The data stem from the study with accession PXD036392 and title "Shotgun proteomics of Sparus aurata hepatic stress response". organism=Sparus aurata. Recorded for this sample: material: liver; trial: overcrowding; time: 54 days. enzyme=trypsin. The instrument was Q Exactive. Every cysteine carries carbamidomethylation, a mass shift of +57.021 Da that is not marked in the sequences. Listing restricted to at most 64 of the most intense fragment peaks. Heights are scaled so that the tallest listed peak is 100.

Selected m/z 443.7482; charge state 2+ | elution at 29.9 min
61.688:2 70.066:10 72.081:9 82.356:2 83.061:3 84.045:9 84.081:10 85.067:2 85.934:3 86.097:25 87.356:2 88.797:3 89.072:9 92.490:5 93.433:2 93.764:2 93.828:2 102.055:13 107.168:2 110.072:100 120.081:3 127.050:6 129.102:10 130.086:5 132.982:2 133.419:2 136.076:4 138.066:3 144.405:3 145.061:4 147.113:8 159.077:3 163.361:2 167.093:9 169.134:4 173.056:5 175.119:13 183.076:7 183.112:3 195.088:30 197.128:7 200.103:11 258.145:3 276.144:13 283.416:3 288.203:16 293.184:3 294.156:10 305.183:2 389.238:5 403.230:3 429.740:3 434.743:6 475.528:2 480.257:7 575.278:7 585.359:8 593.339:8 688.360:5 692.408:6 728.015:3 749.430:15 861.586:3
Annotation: 175.119 -> y1 | 480.257 -> y4 | 593.339 -> y5 | 692.408 -> y6 | 749.430 -> y7 | 195.088 -> b2 | 294.156 -> b3 | 276.144 -> b3-H2O | 167.093 -> a2 | 434.743 -> precursor-H2O 2+ | 72.081 -> immonium V | 86.097 -> immonium L/I | 110.072 -> immonium H | 120.081 -> immonium F
Candidates:
1. HGVIGFTR (confidence 99%)
Elemental formula: C40H63N13O10 | Precursor mass error: -0.3 ppm | Bond coverage: 5 of 7 | Organism: Sparus aurata | Neutral mass: 885.482 Da